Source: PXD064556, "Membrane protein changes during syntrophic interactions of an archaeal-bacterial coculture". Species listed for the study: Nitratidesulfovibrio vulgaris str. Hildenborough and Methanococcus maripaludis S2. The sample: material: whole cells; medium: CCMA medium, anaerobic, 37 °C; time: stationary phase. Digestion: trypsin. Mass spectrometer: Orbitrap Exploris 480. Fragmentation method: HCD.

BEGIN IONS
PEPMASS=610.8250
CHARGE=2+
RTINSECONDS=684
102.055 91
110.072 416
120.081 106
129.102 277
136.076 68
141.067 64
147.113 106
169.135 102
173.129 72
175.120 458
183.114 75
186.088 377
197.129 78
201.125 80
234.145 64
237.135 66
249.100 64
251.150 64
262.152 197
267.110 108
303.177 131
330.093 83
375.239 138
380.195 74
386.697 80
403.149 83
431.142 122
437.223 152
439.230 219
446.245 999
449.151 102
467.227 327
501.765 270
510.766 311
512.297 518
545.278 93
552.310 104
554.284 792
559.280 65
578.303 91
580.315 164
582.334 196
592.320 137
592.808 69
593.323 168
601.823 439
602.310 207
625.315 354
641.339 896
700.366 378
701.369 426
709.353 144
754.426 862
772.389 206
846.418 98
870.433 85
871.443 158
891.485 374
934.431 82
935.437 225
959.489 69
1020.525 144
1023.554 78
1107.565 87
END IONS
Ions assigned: y1 +R 175.120, y2 +S 262.152, y3 +L 375.239, y4 +H 512.297, y5 +E 641.339, y6 +L 754.426, y7 +H 891.485, y7++ 446.245, y8 +E 1020.525, y8++ 510.766, y9 +S 1107.565, y9++ 554.284, b2 +LS 201.125, b4 +EH 467.227, b5 +L 580.315, b6 +E 709.353, b7 +H 846.418, b8 +L 959.489, y8-H2O++ 501.765, y9-H2O++ 545.278, b2-H2O 183.114, a2 173.129, a4 439.230, precursor-H2O++ 601.823, precursor-NH3++ 602.310, internal EH-H2O 249.100, internal HL 251.150, internal EH 267.110, internal EHL 380.195, E immonium 102.055, H immonium 110.072
First choice: LSEHLEHLSR - firm
PTMs: none
Molecular formula: C52H85N17O17
Precursor mass error: +3.7 ppm
Backbone bonds with an ion: 9 of 9
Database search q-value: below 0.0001
Observed mass: 1219.635 Da
Order not shown by the fragments: none